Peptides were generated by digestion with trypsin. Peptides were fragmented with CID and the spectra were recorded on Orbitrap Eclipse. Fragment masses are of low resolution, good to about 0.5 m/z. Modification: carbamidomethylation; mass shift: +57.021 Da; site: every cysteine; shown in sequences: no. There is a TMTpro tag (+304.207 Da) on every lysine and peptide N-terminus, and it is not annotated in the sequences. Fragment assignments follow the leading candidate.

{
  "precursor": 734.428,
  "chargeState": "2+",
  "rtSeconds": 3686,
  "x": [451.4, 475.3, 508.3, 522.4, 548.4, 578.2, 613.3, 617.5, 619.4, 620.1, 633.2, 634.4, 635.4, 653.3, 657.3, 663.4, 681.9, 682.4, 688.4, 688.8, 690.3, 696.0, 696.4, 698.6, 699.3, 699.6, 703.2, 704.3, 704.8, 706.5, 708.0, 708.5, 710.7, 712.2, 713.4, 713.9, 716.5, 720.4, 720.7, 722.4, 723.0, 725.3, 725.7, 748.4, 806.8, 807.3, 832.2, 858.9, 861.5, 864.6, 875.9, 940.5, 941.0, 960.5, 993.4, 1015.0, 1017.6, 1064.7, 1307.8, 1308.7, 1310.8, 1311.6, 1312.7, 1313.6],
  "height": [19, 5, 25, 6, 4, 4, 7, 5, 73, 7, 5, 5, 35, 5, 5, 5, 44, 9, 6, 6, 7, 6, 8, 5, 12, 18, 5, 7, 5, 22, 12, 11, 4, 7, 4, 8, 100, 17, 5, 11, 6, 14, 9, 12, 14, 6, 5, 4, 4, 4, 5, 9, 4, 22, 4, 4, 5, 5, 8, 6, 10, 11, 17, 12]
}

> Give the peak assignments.
b3 = 635.4, y2 = 508.3, b6 = 960.5, y1 = 451.4, y4 = 720.4, p-H2O(2+) = 725.3, b4 = 748.4, b7 = 1017.6, b3-H2O = 617.5, b2 = 475.3

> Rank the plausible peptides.
AVCLPDGK (very strong, 99%)

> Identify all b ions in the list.
b2, b3, b4, b6 and b7.

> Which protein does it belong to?
Helicase-like (KY5_6034, A0A291QHH6), residues 536 to 543.

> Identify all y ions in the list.
y1, y2 and y4.